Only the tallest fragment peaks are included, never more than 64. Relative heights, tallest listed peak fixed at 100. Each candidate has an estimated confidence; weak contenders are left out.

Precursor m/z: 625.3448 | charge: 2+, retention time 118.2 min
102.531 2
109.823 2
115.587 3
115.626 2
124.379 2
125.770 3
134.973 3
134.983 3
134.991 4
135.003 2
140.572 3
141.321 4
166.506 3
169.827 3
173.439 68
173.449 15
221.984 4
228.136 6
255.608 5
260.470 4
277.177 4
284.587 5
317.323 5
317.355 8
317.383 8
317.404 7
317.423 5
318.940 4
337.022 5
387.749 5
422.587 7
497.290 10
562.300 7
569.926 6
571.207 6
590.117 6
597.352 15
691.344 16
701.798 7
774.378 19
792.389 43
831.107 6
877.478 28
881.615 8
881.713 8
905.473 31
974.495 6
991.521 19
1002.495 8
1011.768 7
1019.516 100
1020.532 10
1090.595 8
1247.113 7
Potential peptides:
1) RIYEETLNVL, 0.99
PTMs: none
Molecular formula: C56H92N14O18
Monoisotopic mass: 1248.6714 Da
Precursor error: +2.9 ppm
Explained intensity: 46%
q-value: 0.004
Protein's organism: Homo sapiens
Measured neutral mass: 1248.675 Da
Order taken from the database: R1-E4, V9-L10
Peaks accounted for:
102.531 2 unknown
109.823 2 unknown
115.587 3 unknown
115.626 2 unknown
124.379 2 unknown
125.770 3 unknown
134.973 3 unknown
134.983 3 unknown
134.991 4 unknown
135.003 2 unknown
140.572 3 unknown
141.321 4 unknown
166.506 3 unknown
169.827 3 unknown
173.439 68 unknown
173.449 15 unknown
221.984 4 unknown
228.136 6 unknown
255.608 5 unknown
260.470 4 unknown
277.177 4 unknown
284.587 5 unknown
317.323 5 unknown
317.355 8 unknown
317.383 8 unknown
317.404 7 unknown
317.423 5 unknown
318.940 4 unknown
337.022 5 unknown
387.749 5 unknown
422.587 7 unknown
497.290 10 unknown
562.300 7 b4
569.926 6 unknown
571.207 6 unknown
590.117 6 unknown
597.352 15 unknown
691.344 16 b5
701.798 7 unknown
774.378 19 b6-H2O
792.389 43 b6
831.107 6 unknown
877.478 28 a7
881.615 8 unknown
881.713 8 unknown
905.473 31 b7
974.495 6 unknown
991.521 19 a8
1002.495 8 b8-NH3
1011.768 7 unknown
1019.516 100 b8
1020.532 10 unknown
1090.595 8 unknown
1247.113 7 unknown

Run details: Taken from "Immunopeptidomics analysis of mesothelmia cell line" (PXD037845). Organism of origin: Homo sapiens. Cryomilled cells lysed in IGEPAL buffer; HLA-I complexes captured with W6/32 antibody, eluted with 10% acetic acid, RP-HPLC fractionated into 48 fractions concatenated to 10; nanoLC C18 Orbitrap Fusion DDA, HCD, no enzyme. Enzyme: none (no digestion step). The mass spectrometer was Orbitrap Fusion.